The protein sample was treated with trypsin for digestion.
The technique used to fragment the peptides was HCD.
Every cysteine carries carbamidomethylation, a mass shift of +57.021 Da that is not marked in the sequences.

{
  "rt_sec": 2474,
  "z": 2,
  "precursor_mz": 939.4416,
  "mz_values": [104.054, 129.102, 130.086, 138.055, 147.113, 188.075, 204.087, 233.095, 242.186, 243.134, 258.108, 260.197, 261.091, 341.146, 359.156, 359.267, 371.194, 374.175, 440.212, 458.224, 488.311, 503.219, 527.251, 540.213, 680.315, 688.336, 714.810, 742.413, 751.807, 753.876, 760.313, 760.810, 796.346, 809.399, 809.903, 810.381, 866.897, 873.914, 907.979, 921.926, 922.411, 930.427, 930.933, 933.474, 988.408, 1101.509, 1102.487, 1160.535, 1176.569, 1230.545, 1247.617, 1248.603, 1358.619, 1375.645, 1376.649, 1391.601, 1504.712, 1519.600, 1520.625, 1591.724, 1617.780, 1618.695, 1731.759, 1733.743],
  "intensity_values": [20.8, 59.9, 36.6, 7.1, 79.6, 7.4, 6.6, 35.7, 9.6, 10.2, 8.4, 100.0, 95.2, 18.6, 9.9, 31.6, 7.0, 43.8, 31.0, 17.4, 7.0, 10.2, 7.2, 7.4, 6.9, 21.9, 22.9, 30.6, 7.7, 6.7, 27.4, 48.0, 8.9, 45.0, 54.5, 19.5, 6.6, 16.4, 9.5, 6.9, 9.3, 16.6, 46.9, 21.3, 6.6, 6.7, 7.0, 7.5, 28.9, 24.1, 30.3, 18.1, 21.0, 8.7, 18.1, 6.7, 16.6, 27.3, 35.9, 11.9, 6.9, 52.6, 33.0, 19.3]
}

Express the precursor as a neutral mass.
The calculation (m/z − 1.00728) × 2 returns 1876.869 Da.

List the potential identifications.
MELEQANERECEVLK, 0.99

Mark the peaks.
mz,ion
104.054,Imm-M
129.102,y1-H2O
130.086,y1-NH3
147.113,y1
233.095,a2
242.186,y2-H2O
243.134,internal EL
258.108,internal EQ
260.197,y2
261.091,b2
359.267,y3
371.194,internal LEQ
374.175,b3
488.311,y4
503.219,b4
688.336,y11(2+)
751.807,b12-NH3(2+)
760.313,b12(2+)
760.810,b12(2+) isotope
809.399,y13(2+)
809.903,y13(2+) isotope
873.914,y14(2+)
930.427,p-H2O(2+)
930.933,p-NH3(2+)
933.474,y7
1101.509,b9
1176.569,y9
1230.545,b10
1247.617,y10
1358.619,y11-NH3
1375.645,y11
1504.712,y12
1519.600,b12
1617.780,y13
1618.695,b13
1731.759,b14

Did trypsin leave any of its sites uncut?
Missed sites: 1, after R9.

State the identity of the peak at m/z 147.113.
The m/z 147.113 peak is y1, meaning the last residue (K), charge 1+.

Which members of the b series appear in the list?
b2, b3, b4, b9, b10, b12, b13 and b14.